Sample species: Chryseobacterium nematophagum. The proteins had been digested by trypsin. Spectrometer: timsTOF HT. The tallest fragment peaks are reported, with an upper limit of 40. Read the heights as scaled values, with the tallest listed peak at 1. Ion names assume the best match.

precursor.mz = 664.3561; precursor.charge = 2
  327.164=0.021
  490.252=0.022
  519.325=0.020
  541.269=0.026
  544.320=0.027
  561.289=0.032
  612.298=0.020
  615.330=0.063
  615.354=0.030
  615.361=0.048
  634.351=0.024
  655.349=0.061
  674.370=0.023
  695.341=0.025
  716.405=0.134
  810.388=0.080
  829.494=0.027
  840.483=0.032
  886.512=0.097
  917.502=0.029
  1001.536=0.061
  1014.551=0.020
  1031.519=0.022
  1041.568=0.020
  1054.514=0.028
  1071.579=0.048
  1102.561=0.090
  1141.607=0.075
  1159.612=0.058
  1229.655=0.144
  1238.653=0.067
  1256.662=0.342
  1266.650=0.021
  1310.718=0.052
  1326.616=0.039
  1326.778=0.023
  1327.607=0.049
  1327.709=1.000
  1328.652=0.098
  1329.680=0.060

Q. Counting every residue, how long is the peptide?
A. Residues: 14.

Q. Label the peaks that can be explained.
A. 544.320: y5, 615.354: y6, 716.405: y7, 829.494: y8, 886.512: y9, 1001.536: y10, 1159.612: y12, 1256.662: y13, 327.164: b4, 612.298: b7, 1141.607: y12-H2O, 1238.653: y13-H2O, 695.341: b8-H2O, 655.349: precursor-H2O++

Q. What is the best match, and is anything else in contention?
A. APGTDGLTAQALGR
Est. probability: 0.99
Competing matches: none close

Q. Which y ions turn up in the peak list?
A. y5, y6, y7, y8, y9, y10, y12 and y13.

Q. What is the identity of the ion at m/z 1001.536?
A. The identity of the m/z 1001.536 peak is y10: the last 10 residues (DGLTAQALGR), charge 1+.